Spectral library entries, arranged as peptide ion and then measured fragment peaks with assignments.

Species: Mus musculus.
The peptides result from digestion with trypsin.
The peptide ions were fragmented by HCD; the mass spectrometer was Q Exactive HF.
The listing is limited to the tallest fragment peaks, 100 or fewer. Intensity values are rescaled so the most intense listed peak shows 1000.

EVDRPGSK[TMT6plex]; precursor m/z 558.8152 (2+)
	(133.061,30)
	(138.091,24)
	(140.082,29)
	(140.959,89)
	(155.082,41)
	(156.102,37)
	(157.109,65)
	(158.093,28)
	(172.108,20)
	(173.150,36)
	(175.119,34)
	(175.156,19)
	(176.160,50)
	(183.113,283)
	(186.153,18)
	(188.160,34)
	(195.077,20)
	(201.124,557) a2
	(211.108,158) b2-H2O
	(212.103,115)
	(214.063,22)
	(214.069,54)
	(215.103,24)
	(228.929,23)
	(229.119,82) b2
	(230.114,100)
	(230.171,492) whole tag
	(230.177,51)
	(230.929,57)
	(232.925,47)
	(237.098,52)
	(240.929,33)
	(242.114,49) b4-NH3 2+
	(248.181,31)
	(248.940,274)
	(250.935,233)
	(255.109,278)
	(260.124,45)
	(266.950,19)
	(272.135,39)
	(300.189,19) y4-H2O 2+
	(301.429,25)
	(309.195,90) y4 2+
	(326.135,93) b3-H2O
	(337.925,24)
	(338.925,26)
	(344.145,21) b3
	(345.224,19)
	(354.178,32)
	(371.204,27) internal VDR
	(376.276,124) y1
	(378.732,68) y5-NH3 2+
	(387.245,207) y5 2+
	(388.219,37)
	(399.199,59)
	(416.226,65)
	(420.838,32)
	(438.866,40)
	(442.230,27)
	(445.240,22)
	(454.241,18)
	(458.259,34)
	(459.256,83)
	(462.267,64)
	(463.264,55)
	(463.308,136) y2
	(465.210,27)
	(472.252,131) a4
	(482.236,56) b4-H2O
	(483.220,24) b4-NH3
	(494.293,29) y7 2+
	(500.247,290) b4
	(520.330,286) y3
	(549.810,57) precursor-H2O 2+
	(571.293,23)
	(598.330,48)
	(599.372,28) y4-H2O
	(601.341,24)
	(602.339,28)
	(615.358,81)
	(617.383,1000) y4
	(619.365,52)
	(654.321,18) b6
	(672.332,21)
	(713.357,28) a7
	(723.343,22) b7-H2O
	(741.354,83) b7
	(756.458,62) y5-NH3
	(759.363,263)
	(871.484,54) y6-NH3
	(887.458,45)
	(923.460,22)
	(940.486,44)
	(941.474,88)
	(943.497,32)
	(944.484,74)
	(958.496,235)
	(959.496,300)
	(961.506,171)
	(962.505,199)
ID confidence: very strong

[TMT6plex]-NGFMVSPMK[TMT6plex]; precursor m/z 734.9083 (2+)
	(120.081,70) imm F
	(121.706,27)
	(136.076,211)
	(138.055,48)
	(138.091,30)
	(149.026,116)
	(157.097,33)
	(175.119,64)
	(176.160,64)
	(176.477,30)
	(181.172,29)
	(183.150,29)
	(187.707,29)
	(188.160,59)
	(191.405,26)
	(193.053,66)
	(197.129,36)
	(229.082,29)
	(230.170,1000) whole tag
	(230.176,75)
	(232.456,32)
	(237.023,30)
	(248.181,832)
	(248.188,38)
	(273.212,31)
	(301.420,161)
	(301.431,269)
	(306.160,35)
	(323.909,65)
	(344.213,151) b1
	(376.276,275) y1
	(401.236,120) b2
	(431.488,28)
	(447.313,44)
	(507.318,34) y2
	(516.704,154)
	(520.308,220) a3
	(528.732,28)
	(548.304,247) b3
	(562.552,29)
	(579.715,41)
	(604.369,267) y3
	(606.498,30)
	(651.348,43) a4
	(679.344,232) b4
	(691.401,187) y4
	(717.334,42)
	(725.648,48)
	(725.680,69)
	(750.412,32)
	(778.412,121) b5
	(865.445,46) b6
	(953.538,38)
	(1125.505,35)
	(1310.894,30)
	(1313.688,58)
	(1359.209,30)
	(1501.672,36)
ID confidence: very strong